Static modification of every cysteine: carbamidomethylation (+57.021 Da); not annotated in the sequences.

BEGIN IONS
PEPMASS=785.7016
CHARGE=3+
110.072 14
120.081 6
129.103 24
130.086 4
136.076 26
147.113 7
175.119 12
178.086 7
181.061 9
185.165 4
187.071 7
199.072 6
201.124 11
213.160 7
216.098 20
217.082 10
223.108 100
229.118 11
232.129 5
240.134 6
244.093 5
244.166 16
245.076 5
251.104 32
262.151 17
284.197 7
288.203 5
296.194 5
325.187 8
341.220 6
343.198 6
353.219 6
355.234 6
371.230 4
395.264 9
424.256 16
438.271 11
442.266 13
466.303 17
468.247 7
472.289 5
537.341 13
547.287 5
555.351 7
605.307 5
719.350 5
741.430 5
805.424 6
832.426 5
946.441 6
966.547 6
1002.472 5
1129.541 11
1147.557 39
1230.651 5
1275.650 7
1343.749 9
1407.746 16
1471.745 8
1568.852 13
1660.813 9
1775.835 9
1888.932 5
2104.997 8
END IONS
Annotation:
* 147.11 = y1
* 468.25 = y4
* 605.31 = y5
* 719.35 = y6
* 832.43 = y7
* 1147.56 = y10
* 1275.65 = y11
* 1660.81 = y15
* 1775.84 = y16
* 1888.93 = y17
* 1002.47 = y18++
* 2105.00 = y19
* 251.10 = b2
* 129.10 = y1-H2O
* 130.09 = y1-NH3
* 946.44 = y8-NH3
* 1129.54 = y10-H2O
* 223.11 = a2
* 187.07 = internal-DA
* 199.07 = internal-TD-H2O
* 201.12 = internal-DI-CO
* 216.10 = internal-NE-CO
* 217.08 = internal-TD
* 229.12 = internal-DI
* 244.09 = internal-NE
* 110.07 = immonium H
* 120.08 = immonium F
* 136.08 = immonium Y
Rank 1: SYTDIDAANEKPSMLNHSFSK, probability 0.99
Elemental formula: C101H155N27O36S; Mass error: -0.8 ppm; Share of listed intensity explained: 57%; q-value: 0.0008; Measured neutral mass: 2354.083 Da; Order not shown by the fragments: S1-Y2, A7-E10, P12-M14, S18-S20

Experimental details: Species listed for the study: Spodoptera frugiperda and Trichoplusia ni. Recorded for this sample: strain: Sf21; material: cells; extract: tryptic peptides, high pH reversed-phase prefractionated; method: MaxQuant Andromeda peak list, HCD FTMS. Cleaved with trypsin. Fragments with a clear isotope pattern were recalculated as singly charged ions.